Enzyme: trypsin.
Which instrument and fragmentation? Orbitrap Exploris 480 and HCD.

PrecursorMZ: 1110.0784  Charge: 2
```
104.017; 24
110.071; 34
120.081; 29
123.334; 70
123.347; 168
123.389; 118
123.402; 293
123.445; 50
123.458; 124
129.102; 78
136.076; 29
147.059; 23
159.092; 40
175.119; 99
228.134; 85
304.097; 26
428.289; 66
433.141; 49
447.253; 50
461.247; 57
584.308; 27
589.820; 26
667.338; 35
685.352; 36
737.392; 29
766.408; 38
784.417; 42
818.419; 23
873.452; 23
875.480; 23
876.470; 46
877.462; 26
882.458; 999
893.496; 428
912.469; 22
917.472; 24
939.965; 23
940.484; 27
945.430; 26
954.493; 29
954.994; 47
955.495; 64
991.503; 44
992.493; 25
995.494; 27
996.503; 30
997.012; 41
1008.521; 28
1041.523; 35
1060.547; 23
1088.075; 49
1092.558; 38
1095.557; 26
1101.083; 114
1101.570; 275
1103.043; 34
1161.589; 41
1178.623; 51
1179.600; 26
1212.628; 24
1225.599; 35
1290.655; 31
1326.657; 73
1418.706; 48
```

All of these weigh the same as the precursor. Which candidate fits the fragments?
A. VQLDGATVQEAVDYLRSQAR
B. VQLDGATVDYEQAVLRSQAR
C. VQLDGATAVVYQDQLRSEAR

A, that is, VQLDGATVQEAVDYLRSQAR. Matches (b and y ions) = 18 for A, 11 for B and 9 for C.

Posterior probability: 99%
Fragment ions:
  175.119 y1
  461.247 y4
  893.496 y7
  1008.521 y8
  1178.623 y10
  589.820 y10²⁺
  818.419 y14²⁺
  882.458 y16²⁺
  939.965 y17²⁺
  996.503 y18²⁺
  1060.547 y19²⁺
  228.134 b2
  584.308 b6
  685.352 b7
  784.417 b8
  912.469 b9
  1041.523 b10
  1326.657 b13
  875.480 y7-H2O
  876.470 y7-NH3
  991.503 y8-NH3
  1161.589 y10-NH3
  1290.655 y11-NH3
  1418.706 y12-NH3
  873.452 y16-H2O²⁺
  667.338 b7-H2O
  766.408 b8-H2O
  1101.083 p-H2O²⁺
  1101.570 p-NH3²⁺
  136.076 imm Y
  997.012 y18²⁺ iso1